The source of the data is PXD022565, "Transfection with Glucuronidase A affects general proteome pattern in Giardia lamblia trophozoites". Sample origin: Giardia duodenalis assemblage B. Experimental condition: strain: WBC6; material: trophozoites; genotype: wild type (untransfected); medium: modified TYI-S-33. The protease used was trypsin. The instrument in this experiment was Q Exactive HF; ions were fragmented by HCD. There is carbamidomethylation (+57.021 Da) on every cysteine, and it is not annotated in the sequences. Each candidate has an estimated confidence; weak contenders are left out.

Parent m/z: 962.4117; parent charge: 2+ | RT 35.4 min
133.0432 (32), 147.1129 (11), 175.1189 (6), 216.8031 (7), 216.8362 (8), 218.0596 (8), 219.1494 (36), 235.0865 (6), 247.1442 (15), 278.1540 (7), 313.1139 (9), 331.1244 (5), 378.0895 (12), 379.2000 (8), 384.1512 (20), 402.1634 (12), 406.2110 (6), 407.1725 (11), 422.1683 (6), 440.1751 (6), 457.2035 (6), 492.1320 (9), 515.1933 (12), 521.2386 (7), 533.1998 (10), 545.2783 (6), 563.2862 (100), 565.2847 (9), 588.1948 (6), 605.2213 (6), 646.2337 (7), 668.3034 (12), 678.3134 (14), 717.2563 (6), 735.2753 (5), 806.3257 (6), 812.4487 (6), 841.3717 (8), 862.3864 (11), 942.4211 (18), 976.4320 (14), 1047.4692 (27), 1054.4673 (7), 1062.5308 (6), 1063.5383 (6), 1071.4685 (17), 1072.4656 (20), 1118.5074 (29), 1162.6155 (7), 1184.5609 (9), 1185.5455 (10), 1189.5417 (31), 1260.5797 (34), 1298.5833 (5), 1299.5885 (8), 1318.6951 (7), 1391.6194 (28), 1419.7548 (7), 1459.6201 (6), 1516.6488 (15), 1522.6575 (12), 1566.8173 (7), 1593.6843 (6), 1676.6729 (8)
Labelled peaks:
y12: 1260.5797
C(cam) immonium: 133.0432
y11: 1189.5417
y10: 1118.5074
y13: 1391.6194
y9: 1047.4692
b5-H2O: 384.1512
y8: 976.4320
y14: 1522.6575
b5: 402.1634
b6-H2O: 515.1933
y5: 668.3034
y1: 147.1129
y7: 862.3864
b6: 533.1998
b4-H2O: 313.1139
y4: 521.2386
b7-H2O: 646.2337
y3: 406.2110
y15: 1593.6843
b9: 806.3257
b8: 735.2753
b4: 331.1244
First choice: DGGTAMMAAAANGHFDCVK
Confidence: high, 99%
Modifications: only the fixed ones; Precursor mass error: +0.8 ppm; Share of listed intensity explained: 42%; Bonds covered: 13 of 18; Order not shown by the fragments: D1-T4, G13-H14, C17-V18